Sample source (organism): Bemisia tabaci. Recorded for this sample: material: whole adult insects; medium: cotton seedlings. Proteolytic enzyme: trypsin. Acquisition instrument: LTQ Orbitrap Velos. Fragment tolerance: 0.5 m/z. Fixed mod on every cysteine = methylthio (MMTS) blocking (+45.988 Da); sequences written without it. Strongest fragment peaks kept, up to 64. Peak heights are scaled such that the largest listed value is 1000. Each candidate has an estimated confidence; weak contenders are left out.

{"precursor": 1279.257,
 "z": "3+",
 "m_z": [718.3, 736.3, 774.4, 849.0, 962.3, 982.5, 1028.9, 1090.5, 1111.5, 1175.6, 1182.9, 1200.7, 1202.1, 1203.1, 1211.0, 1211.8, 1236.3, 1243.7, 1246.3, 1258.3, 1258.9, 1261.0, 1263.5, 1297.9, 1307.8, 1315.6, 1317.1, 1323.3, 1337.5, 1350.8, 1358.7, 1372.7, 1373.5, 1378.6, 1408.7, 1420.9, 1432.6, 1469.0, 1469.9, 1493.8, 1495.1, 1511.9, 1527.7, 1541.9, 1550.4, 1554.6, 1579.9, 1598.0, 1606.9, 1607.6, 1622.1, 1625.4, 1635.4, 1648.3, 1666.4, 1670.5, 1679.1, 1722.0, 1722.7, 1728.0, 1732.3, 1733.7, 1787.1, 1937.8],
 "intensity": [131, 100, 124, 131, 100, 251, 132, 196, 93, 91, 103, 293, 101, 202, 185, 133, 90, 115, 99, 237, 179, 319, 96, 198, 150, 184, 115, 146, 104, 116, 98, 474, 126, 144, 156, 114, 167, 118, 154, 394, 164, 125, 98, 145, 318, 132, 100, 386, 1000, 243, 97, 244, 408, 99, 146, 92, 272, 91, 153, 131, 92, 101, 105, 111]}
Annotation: 736.3 (y(7)) | 962.3 (y(9) +LL) | 1090.5 (y(10) +Q) | 1937.8 (y(17)) | 1258.9 (y(22)²⁺) | 1315.6 (y(23)²⁺ +L) | 1372.7 (y(24)²⁺ +D) | 1625.4 (y(28)²⁺) | 1493.8 (b(25)²⁺) | 1550.4 (b(26)²⁺ +L) | 1606.9 (b(27)²⁺ +L) | 1635.4 (b(28)²⁺ +G) | 1679.1 (b(29)²⁺ +S) | 1722.7 (b(30)²⁺ +S) | 1787.1 (b(31)²⁺ +E) | 1307.8 (b(22)-H2O²⁺) | 1598.0 (b(27)-H2O²⁺)
Match: EVDEIYDNLDLDDKGYFETDEIIQLLLGSSEDE as its M+1 isotope
Confidence: highly likely, 90%
Other candidates: n/a
Modified residues: none; Molecular formula: C167H252N36O67; Theoretical neutral mass: 3833.7419 Da; Backbone bonds with an ion: 14 of 32; Protein match: EF-hand domain-containing protein (BEMITA_LOCUS13021, A0A9P0FA61); Protein positions: 170-202; Protein's organism: Bemisia tabaci